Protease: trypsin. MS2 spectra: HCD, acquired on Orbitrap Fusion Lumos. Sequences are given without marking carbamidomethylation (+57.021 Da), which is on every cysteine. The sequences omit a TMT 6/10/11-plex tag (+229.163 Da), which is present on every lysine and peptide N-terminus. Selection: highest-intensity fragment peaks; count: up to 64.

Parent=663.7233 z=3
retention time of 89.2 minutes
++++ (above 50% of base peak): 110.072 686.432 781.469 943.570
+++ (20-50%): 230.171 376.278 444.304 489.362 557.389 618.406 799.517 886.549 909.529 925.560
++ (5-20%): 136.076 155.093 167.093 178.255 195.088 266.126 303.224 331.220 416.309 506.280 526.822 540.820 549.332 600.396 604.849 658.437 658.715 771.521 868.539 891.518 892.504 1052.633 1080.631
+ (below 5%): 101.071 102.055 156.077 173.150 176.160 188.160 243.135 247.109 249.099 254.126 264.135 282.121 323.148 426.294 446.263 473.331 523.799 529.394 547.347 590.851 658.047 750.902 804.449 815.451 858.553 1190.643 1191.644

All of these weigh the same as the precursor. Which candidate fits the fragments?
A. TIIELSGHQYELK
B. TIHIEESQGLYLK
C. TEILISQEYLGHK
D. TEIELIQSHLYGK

Which one? A, TIIELSGHQYELK. b and y ions matched: 18 for A, 5 for B, 6 for C and 2 for D.

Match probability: 0.99
Fragment ions: 101.071 [imm. Q], 102.055 [imm. E], 110.072 [imm. H], 136.076 [imm. Y], 167.093 [GH-CO internal], 195.088 [GH internal], 230.171 [intact tag], 243.135 [IE internal], 266.126 [HQ internal], 282.121 [SGH internal], 303.224 [a1], 323.148 [GHQ internal], 331.220 [b1], 376.278 [y1], 416.309 [a2], 426.294 [b2-H2O], 444.304 [b2], 446.263 [y5-H2O++], 489.362 [y2], 523.799 [y6++], 529.394 [a3], 540.820 [b8++], 557.389 [b3], 600.396 [y3-H2O], 604.849 [b9++], 618.406 [y3], 658.047 [p-NH3+++], 658.437 [a4], 686.432 [b4], 750.902 [b11++], 771.521 [a5], 781.469 [y4], 799.517 [b5], 858.553 [a6], 868.539 [b6-H2O], 886.549 [b6], 891.518 [y5-H2O], 892.504 [y5-NH3], 909.529 [y5], 925.560 [b7-H2O], 943.570 [b7], 1052.633 [a8], 1080.631 [b8], 1190.643 [y8], 1191.644 [y8 iso1]